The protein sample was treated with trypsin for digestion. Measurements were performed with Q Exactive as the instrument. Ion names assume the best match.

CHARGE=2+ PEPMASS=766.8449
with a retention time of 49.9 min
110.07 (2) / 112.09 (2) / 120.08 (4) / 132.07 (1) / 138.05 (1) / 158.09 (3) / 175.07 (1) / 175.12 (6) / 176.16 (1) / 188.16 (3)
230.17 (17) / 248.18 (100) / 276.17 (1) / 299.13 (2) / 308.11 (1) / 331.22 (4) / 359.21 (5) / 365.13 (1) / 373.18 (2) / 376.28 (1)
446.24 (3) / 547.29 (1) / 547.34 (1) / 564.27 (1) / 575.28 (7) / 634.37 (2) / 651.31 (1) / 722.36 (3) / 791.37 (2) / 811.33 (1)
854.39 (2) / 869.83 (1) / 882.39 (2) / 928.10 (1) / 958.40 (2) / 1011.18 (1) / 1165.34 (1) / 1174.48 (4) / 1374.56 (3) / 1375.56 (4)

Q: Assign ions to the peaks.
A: R-NH3 immonium 112.09, F immonium 120.08, y1-NH3 158.09, y1 175.12, cleaved tag 230.17, y2 276.17, a1 331.22, b1 359.21, y3-NH3 373.18, b2 446.24, a3 547.29, y5 564.27, b3 575.28, y6 651.31, b4 722.36, y7 811.33, a5 854.39, b5 882.39, y8 958.40, y10 1174.48

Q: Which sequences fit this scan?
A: (tmt)-ESEFC(cam)SSSNTR
Chance of being right: 0.99

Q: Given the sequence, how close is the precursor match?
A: The mass error is -1.5 ppm, as the calculated m/z is 766.8461.